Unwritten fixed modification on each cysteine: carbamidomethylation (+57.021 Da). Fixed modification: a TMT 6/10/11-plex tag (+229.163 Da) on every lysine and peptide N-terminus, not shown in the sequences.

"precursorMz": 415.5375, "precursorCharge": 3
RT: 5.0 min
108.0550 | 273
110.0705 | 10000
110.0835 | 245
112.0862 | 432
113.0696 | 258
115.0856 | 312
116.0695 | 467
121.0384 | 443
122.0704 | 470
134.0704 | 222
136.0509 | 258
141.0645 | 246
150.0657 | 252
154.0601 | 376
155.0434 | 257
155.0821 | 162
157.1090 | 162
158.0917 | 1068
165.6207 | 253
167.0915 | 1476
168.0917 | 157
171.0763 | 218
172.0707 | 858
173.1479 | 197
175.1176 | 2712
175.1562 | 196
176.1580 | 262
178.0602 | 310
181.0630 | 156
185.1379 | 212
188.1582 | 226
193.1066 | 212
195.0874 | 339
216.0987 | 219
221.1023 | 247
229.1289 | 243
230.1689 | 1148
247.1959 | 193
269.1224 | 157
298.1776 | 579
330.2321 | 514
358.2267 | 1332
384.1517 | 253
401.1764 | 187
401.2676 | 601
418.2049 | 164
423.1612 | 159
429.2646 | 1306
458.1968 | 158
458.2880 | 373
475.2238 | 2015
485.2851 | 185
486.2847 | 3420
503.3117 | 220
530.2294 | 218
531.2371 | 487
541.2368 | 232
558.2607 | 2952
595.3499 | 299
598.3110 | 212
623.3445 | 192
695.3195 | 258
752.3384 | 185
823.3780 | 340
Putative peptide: QAGHM(ox)GNER
Estimated confidence: high
Modified residues: oxidation on M5
Calculated mass: 1243.5931 Da
Precursor mass error: -1.9 ppm
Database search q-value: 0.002
Order not shown by the fragments: N7-E8
Fragment ions: 110.07: imm. H; 112.09: imm. R-NH3; 157.11: y1-H2O; 158.09: y1-NH3; 167.09: GH-CO internal; 172.07: GN internal; 175.12: y1; 195.09: GH internal; 230.17: intact tag; 330.23: a1; 358.23: b1; 401.18: y3-NH3; 401.27: a2; 418.20: y3; 429.26: b2; 458.20: y4-NH3; 458.29: a3; 475.22: y4; 486.28: b3; 558.26: y5-CH4SO; 595.35: a4; 623.34: b4; 695.32: y6-CH4SO; 752.34: y7-CH4SO; 823.38: y8-CH4SO

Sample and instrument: Sample conditions: organism: Haematococcus pluvialis; material: extracellular vesicles from culture medium; treatment: high light (350 µmol/m2/s) and sodium acetate (45 mM) stress; extract: exosome protein extraction kit, tryptic peptides; method: TMT labelling, HPLC fractionation, LC-MS/MS. The enzyme used for digestion was trypsin.